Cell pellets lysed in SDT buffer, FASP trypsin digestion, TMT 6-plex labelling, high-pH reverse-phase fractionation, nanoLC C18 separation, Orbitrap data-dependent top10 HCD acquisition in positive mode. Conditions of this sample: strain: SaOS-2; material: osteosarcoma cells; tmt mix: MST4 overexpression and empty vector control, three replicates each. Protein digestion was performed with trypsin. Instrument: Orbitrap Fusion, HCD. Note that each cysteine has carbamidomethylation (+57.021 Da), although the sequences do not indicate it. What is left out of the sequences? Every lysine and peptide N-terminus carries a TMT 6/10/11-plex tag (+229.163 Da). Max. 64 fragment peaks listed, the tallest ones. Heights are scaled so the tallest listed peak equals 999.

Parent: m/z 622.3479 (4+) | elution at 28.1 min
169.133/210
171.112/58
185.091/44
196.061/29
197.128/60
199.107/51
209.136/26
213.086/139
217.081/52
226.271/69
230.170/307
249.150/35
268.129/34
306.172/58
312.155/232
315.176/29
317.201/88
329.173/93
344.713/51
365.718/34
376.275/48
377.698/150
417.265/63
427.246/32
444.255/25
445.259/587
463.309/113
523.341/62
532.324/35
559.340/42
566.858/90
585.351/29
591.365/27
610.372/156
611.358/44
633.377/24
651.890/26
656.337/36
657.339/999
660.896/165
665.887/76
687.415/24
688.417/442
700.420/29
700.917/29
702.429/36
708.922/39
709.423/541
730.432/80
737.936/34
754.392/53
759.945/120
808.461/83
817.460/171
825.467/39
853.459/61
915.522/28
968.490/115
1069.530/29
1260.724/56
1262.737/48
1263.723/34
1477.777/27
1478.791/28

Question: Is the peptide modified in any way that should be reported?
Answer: Nope.

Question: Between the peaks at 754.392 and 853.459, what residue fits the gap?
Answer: Gap 99.067: valine (V), residue mass 99.068.

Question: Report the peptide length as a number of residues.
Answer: The peptide is 17 residues long.

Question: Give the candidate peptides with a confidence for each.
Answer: {"SQPDPVDTPTSSKPQSK": "confident"}

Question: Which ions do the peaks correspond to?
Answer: internal-PV-CO (169.133), internal-TP-CO (171.112), internal-PD-CO (185.091), internal-PV (197.128), internal-TP (199.107), internal-PD (213.086), internal-DT (217.081), intact tag (230.170), internal-DPV (312.155), b1 (317.201), y4^2 (344.713), y1 (376.275), a2 (417.265), b2-H2O (427.246), b2 (445.259), y2 (463.309), y5^2 (523.341), y6^2 (566.858), y3 (591.365), y7^2 (610.372), internal-TSSK (633.377), y8-H2O^2 (651.890), b4 (657.339), y8^2 (660.896), y4 (688.417), y9-H2O^2 (700.420), y9-H2O^2 M+1 (700.917), y9^2 (709.423), internal-PTSSK (730.432), b5 (754.392), y10^2 (759.945), y11-H2O^2 (808.461), y11^2 (817.460), a6 (825.467), b6 (853.459), y13^2 (915.522), b7 (968.490), b8 (1069.530)

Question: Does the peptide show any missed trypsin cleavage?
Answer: It has none.

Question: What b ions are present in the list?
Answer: b1, b2, b4, b5, b6, b7 and b8.

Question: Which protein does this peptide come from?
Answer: Proliferation marker protein Ki-67 (MKI67, P46013), residues 1496 to 1512.

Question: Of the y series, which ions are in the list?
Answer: y1, y2, y3, y4, y5, y6, y7, y8, y9, y10, y11 and y13.